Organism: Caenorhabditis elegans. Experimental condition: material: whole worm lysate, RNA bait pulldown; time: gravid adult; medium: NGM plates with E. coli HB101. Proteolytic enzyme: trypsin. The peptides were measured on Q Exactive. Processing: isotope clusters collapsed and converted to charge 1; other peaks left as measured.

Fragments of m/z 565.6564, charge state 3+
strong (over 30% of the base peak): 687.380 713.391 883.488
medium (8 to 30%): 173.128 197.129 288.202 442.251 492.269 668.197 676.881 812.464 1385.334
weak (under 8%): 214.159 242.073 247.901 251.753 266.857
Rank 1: RTGAIVDVPVGDGLLGR - tentative
Observed mass: 1693.947 Da
Assignments: 197.129 (VP internal); 442.251 (y9^2); 687.380 (y7); 713.391 (b7); 812.464 (b8); 883.488 (y9)